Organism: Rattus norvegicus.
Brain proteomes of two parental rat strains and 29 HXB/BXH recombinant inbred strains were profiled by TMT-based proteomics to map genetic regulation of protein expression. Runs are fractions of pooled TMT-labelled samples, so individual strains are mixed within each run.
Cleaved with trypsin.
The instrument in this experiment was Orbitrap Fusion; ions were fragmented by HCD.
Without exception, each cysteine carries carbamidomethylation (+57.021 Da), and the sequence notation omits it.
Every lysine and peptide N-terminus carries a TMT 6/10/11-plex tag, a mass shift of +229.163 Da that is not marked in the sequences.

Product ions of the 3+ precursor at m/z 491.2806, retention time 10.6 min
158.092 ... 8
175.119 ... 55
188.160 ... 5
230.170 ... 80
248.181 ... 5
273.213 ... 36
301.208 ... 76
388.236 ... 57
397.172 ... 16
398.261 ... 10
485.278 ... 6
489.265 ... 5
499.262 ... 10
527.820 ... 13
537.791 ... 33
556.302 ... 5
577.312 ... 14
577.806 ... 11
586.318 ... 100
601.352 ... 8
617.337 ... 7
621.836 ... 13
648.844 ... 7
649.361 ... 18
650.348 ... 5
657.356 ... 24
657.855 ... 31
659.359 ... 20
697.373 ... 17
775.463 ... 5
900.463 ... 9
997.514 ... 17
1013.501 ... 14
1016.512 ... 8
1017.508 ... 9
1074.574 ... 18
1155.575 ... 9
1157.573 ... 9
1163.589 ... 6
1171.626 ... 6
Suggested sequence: APPSDKQDR - firm
PTMs: only the fixed ones
Formula: C57[13C]8H108N16[15N]2O20
Precursor mass error: +0.2 ppm
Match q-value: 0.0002
Source protein: Heat shock 70 kDa protein 4L (Hspa4l, F7F2F3)
Position in protein: 738-746
Taxon: Rattus norvegicus
Measured neutral mass: 1470.820 Da
Order not shown by the fragments: S4-D5, Q7-D8
Fragment assignments: y1-NH3 (158.092) | y1 (175.119) | whole tag (230.170) | a1 (273.213) | b1 (301.208) | y4++ (388.236) | internal-PPSD (397.172) | b2 (398.261) | prec-H2O+++ (485.278) | y6++ (489.265) | b6++ (527.820) | y7++ (537.791) | y8-H2O++ (577.312) | y8-NH3++ (577.806) | y8++ (586.318) | internal-DKQ (601.352) | b8++ (649.361) | b5 (697.373) | y4 (775.463) | internal-PSDKQD (900.463) | y7 (1074.574) | y8 (1171.626)